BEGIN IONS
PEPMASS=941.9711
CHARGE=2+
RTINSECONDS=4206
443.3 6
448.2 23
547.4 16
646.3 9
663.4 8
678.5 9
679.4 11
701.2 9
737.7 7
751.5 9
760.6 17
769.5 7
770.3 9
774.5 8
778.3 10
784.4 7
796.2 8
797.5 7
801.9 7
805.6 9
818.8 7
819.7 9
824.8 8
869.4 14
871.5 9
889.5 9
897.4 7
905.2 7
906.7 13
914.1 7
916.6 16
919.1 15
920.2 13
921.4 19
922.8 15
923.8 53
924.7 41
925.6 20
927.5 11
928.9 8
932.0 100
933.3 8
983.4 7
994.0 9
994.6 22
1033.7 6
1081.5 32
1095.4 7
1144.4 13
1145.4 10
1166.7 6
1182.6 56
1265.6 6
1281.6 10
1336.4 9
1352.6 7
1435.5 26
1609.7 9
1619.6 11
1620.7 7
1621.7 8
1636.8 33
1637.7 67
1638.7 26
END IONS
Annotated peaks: 448.2 = y4, 547.4 = y5, 646.3 = y6, 701.2 = b6, 774.5 = y7, 784.4 = b7-H2O, 805.6 = y15++, 871.5 = b8-H2O, 889.5 = b8, 933.3 = precursor-H2O++, 994.6 = y9, 1081.5 = y10, 1182.6 = y11, 1281.6 = y12, 1336.4 = b12, 1352.6 = y13, 1435.5 = b13, 1609.7 = y15, 1621.7 = b15
Interpretation: IC(+57.02)QEAVTSGYQVVSVSR
Assignment confidence: high, 99%
Other candidates: none
Molecular formula: C79H131N23O28S
Calculated mass: 1881.9255 Da
Precursor neutral mass: 1881.928 Da
Order not fixed by the main ion series: I1-C2, Q3-E4, G9-Y10, S14-V15, S16-R17

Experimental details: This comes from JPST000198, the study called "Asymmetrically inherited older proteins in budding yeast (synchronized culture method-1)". Sampled organism(s): Saccharomyces cerevisiae. Sample details: material: daughter cells; treatment: alpha-factor synchronization; time: one cell cycle after G1 release; fraction: fraction 11. The digestion used trypsin. The mass spectrometer used for acquisition was LTQ Orbitrap. Expect fragment mass errors of up to 0.5 m/z.